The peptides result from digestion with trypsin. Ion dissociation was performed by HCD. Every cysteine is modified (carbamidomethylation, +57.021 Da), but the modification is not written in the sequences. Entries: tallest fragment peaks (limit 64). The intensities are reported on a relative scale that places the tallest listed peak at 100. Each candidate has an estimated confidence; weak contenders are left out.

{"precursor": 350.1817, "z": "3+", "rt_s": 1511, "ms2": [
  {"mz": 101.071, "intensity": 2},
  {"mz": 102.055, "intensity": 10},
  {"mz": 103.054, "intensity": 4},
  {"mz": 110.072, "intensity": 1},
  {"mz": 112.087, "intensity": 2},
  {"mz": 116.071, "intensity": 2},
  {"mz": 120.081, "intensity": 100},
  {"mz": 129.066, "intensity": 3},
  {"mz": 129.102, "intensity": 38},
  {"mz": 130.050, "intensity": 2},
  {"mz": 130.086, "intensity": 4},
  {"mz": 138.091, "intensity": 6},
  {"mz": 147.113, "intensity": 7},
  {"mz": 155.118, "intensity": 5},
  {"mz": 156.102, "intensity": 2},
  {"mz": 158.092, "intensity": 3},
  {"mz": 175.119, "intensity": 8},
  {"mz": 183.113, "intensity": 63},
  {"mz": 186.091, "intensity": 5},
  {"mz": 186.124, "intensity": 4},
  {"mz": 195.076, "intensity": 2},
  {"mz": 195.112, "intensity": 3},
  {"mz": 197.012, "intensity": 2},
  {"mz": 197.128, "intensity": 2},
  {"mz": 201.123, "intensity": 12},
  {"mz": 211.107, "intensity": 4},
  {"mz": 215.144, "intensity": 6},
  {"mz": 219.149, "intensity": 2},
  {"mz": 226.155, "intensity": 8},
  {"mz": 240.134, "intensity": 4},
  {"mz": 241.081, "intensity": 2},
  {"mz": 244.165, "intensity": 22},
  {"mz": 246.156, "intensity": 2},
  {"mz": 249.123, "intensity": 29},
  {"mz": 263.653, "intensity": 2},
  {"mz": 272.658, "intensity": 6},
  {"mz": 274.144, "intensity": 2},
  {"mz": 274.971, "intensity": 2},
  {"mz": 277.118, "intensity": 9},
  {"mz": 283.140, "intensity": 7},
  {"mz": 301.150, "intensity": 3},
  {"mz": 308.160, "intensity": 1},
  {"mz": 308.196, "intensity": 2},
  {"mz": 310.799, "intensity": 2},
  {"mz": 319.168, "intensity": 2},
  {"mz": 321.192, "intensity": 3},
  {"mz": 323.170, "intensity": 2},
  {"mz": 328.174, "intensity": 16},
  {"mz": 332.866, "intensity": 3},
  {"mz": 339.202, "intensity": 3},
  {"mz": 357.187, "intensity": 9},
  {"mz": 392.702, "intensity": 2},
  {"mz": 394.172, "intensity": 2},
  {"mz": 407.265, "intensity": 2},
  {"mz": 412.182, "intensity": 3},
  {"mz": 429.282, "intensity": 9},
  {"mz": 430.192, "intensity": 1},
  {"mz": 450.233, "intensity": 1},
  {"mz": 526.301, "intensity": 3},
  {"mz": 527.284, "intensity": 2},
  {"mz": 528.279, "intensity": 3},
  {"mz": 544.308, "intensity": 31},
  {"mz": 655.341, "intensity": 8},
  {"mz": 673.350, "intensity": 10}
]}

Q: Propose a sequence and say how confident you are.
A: EVFEN(+0.98)GKPK
Estimated confidence: 0.99

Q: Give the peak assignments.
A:
m/z 120.081: immonium F
m/z 129.102: y1-H2O
m/z 544.308: y5
m/z 249.123: internal FE-CO
m/z 244.165: y2
m/z 328.174: y6-H2O++
m/z 201.123: a2
m/z 673.350: y6
m/z 102.055: a1
m/z 429.282: y4
m/z 277.118: internal FE
m/z 226.155: y2-H2O
m/z 655.341: y6-H2O
m/z 147.113: y1
m/z 272.658: y5++
m/z 215.144: y4++
m/z 130.086: y1-NH3
m/z 186.124: internal GK
m/z 211.107: b2-H2O
m/z 301.150: internal N(+0.98)GK
m/z 274.144: y7+++
m/z 527.284: y5-NH3
m/z 430.192: internal EN(+0.98)GK